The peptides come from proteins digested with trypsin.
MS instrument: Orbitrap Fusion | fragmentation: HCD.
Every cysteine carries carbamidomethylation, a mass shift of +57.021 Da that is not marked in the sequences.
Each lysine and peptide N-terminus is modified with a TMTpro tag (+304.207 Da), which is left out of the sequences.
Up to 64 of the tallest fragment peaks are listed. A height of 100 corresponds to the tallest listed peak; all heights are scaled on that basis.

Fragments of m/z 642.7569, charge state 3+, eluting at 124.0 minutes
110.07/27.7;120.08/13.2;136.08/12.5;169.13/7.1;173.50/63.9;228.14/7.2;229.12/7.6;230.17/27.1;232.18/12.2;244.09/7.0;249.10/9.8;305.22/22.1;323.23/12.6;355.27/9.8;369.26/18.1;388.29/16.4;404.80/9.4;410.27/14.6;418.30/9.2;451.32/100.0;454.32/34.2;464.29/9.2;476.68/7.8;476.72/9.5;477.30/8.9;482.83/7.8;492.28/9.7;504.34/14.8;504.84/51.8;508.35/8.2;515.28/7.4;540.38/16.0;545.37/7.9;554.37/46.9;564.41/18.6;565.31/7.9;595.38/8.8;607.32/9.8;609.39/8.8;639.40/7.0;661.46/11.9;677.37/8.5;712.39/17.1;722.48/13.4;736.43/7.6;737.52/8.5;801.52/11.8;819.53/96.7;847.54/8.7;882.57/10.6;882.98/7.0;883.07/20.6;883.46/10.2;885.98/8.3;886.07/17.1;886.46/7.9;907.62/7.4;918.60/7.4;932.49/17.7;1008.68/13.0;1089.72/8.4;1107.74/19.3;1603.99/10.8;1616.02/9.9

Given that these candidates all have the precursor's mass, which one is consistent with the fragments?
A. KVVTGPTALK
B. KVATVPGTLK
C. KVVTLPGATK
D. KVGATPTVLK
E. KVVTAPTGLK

Pick B, KVATVPGTLK.

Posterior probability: 99%
Peak annotations: 451.32 (y(1)) | 564.41 (y(2)) | 722.48 (y(4)) | 819.53 (y(5)) | 410.27 (y(5)++) | 918.60 (y(6)) | 595.38 (y(9)++) | 737.52 (b(1)) | 369.26 (b(1)++) | 907.62 (b(3)) | 454.32 (b(3)++) | 1008.68 (b(4)) | 504.84 (b(4)++) | 1107.74 (b(5)) | 554.37 (b(5)++) | 801.52 (y(5)-H2O) | 1089.72 (b(5)-H2O) | 545.37 (b(5)-H2O++) | 305.22 (whole tag)